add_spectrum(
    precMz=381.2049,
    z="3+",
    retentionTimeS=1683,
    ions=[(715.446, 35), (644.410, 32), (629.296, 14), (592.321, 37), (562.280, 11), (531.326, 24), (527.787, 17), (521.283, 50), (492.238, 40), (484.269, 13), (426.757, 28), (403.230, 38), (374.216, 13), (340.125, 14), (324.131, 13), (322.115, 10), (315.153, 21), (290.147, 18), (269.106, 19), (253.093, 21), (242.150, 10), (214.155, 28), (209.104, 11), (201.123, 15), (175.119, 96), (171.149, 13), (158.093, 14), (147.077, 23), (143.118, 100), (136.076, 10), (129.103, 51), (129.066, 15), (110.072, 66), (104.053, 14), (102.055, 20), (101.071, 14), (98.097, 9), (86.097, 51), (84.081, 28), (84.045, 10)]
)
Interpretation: SSDHALKLDR
Assignment confidence: 99%
Alternatives: -
Formula: C47H80N16O17
Bonds covered: 9 of 9
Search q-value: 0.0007
Cleavage: one end was not made by the enzyme
Order not fixed by the main ion series: none
Fragment assignments:
m/z 84.08: Imm-K-17
m/z 86.10: Imm-L/I
m/z 110.07: Imm-H
m/z 147.08: a2
m/z 158.09: y1-17
m/z 175.12: y1
m/z 209.10: int HA
m/z 253.09: int DH
m/z 290.15: y2
m/z 322.12: int SDH-18
m/z 324.13: int DHA
m/z 340.13: int SDH
m/z 403.23: y3
m/z 426.76: y7^2
m/z 484.27: y8^2
m/z 527.79: y9^2
m/z 531.33: y4
m/z 644.41: y5
m/z 715.45: y6

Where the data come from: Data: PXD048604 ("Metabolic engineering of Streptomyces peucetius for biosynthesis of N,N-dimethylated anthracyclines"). Sample source (organism): Streptomyces peucetius subsp. caesius. Protein cleavage by trypsin. Tandem mass spectra were obtained on Q Exactive HF by means of HCD fragmentation.